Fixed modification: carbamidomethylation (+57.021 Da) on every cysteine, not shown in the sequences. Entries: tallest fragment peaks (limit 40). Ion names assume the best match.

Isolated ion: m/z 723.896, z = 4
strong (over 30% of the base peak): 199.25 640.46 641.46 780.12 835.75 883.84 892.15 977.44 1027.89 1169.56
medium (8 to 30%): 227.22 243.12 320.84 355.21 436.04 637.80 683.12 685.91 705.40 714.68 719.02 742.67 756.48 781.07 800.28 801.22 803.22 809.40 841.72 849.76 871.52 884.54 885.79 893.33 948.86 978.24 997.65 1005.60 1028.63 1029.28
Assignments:
  199.25 a2+
  227.22 b2+
  320.84 y6++
  355.21 b3+
  640.46 y6+
  641.46 y6+ M+1
  705.40 b14++
  742.67 y13++
  780.12 y22+++
  800.28 y14++
  835.75 y15++
  884.54 b17++
  892.15 y16++
  948.86 y17++ or b18++
  977.44 y18++
  997.65 y9+ or b10+
  1005.60 b19++
  1027.89 y19++
  1169.56 y22++
Leading candidate: LLQNSPSVTGLLADNPFKNKDPPTAVR
Reliability: 0.99
Next best: n/a
Intensity explained: 60%
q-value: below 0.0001
Taxon: Toxoplasma gondii
Order not fixed by the main ion series: N4-S5, P6-V8, G10-L11, N15-F17, K18-N19, K20-D21, P22-R27

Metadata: The sample was taken from Toxoplasma gondii. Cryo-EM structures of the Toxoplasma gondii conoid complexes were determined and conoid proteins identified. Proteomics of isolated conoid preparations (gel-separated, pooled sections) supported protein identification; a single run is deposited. The digesting enzyme was trypsin. Which instrument? Orbitrap Eclipse. Fragments were measured at unit resolution, so match them within 0.5 m/z.